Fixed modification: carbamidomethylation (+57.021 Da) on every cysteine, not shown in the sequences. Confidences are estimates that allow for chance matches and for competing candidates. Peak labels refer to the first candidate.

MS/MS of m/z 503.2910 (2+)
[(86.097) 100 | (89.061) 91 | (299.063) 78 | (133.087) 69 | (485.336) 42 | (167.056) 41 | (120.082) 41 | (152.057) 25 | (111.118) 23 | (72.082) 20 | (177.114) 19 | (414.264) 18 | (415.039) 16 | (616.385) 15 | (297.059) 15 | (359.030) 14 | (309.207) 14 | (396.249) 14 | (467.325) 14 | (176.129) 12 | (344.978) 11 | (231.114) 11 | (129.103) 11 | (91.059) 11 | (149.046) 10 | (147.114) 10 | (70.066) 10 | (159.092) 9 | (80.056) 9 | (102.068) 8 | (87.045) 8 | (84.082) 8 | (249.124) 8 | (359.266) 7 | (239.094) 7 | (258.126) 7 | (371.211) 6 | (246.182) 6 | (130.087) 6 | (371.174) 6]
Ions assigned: 72.082 imm V; 84.082 imm K-NH3; 86.097 imm L/I; 120.082 imm F; 129.103 y1-H2O; 130.087 y1-NH3; 147.114 y1; 159.092 imm W; 246.182 y2; 249.124 a2; 359.266 y3; 616.385 y5
Match: EFIAWLVK
ID confidence: near certain
Other possibilities: n/a
Theoretical neutral mass: 1004.5695 Da
Precursor mass error: -2.0 ppm
Bond coverage: 4 of 7
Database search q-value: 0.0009
Source protein: Pro-glucagon (Gcg, P55095)
Position in protein: 118-125
Precursor neutral mass: 1004.567 Da
Residues the ladder does not order: E1-I3, A4-W5

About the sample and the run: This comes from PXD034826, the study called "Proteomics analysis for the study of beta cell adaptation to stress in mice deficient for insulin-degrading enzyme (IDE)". Taxonomy: Mus musculus. Peptides were produced with trypsin as the protease. The measurements were made on timsTOF. Peaks come from MaxQuant's processed lists, in which most multiply charged fragments are given as 1+.